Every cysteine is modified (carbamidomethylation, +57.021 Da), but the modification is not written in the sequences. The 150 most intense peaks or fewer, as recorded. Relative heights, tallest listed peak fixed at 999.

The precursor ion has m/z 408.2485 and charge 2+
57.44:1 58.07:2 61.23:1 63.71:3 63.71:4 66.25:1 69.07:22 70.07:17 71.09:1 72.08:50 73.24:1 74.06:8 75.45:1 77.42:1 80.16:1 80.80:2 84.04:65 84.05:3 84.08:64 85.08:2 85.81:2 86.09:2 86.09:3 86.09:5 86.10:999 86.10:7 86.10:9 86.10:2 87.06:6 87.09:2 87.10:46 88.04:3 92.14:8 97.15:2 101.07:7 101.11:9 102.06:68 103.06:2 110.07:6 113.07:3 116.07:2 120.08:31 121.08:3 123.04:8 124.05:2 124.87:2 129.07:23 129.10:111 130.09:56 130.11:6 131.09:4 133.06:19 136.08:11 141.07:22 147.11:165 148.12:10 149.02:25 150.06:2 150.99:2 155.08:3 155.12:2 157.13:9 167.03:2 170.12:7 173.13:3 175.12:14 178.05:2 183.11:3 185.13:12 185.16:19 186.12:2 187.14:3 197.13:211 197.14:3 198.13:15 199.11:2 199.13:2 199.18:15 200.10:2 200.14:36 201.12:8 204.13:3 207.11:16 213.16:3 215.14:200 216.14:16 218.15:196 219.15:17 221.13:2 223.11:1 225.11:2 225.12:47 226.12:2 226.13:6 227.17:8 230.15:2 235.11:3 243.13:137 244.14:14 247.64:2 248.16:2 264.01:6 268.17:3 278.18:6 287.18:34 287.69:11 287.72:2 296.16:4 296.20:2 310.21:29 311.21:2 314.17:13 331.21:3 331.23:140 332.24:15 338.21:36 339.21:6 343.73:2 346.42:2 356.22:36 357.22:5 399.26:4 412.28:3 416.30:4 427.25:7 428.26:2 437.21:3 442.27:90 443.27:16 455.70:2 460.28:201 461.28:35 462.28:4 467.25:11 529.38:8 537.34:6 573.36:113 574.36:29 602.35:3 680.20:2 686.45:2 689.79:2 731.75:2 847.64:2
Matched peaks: 86.10 imm. L/I, 460.28 y4, 215.14 a2, 218.15 y2, 147.11 y1, 331.23 y3, 243.13 b2, 573.36 y5, 129.10 y1-18, 442.27 y4-18, 102.06 a1, 84.04 imm. E-18, 84.08 imm. K-17, 130.09 y1-17, 225.12 b2-18, 356.22 b3, 200.14 y2-18, 338.21 b3-18, 461.28 y4 isotope, 287.18 y5^2+, 574.36 y5 isotope, 219.15 y2 isotope, 216.14 a2 isotope, 443.27 y4-18 isotope, 332.24 y3 isotope, 199.18 int. LI-28, 244.14 b2 isotope, 314.17 int. ELA, 185.13 int. LA, 287.69 y5^2+ isotope, 467.25 b4-18, 148.12 y1 isotope, 101.11 imm. K, 157.13 int. LA-28, 201.12 y2-17, 227.17 int. LI, 427.25 int. IELA, 278.18 y5-18^2+, 339.21 b3-18 isotope, 226.13 b2-18 isotope, 130.11 y1-18 isotope, 357.22 b3 isotope, 296.16 int. ELA-18, 462.28 y4 2nd isotope, 131.09 y1-17 isotope, 686.45 y6, 343.73 y6^2+, 103.06 a1 isotope, 85.08 imm. K-17 isotope, 428.26 int. IELA isotope
Proposed peptides:
1. ELIELAK | 0.98
PTMs: none
Theoretical neutral mass: 814.4800 Da
Precursor mass error: +3.0 ppm
Matched intensity: 79%
Measured neutral mass: 814.482 Da
Residues whose order the peaks leave open: none

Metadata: The sample analysed here came from Roseburia intestinalis L1-82. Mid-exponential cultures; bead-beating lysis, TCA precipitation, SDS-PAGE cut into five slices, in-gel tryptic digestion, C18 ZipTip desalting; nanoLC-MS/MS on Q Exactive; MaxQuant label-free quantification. Conditions of this sample: strain: L1-82; genome: PRJNA30005; medium: YCFA with 0.5% glucose; time: mid-exponential phase. The peptides come from proteins digested with trypsin. Instrument and fragmentation method: Q Exactive, HCD.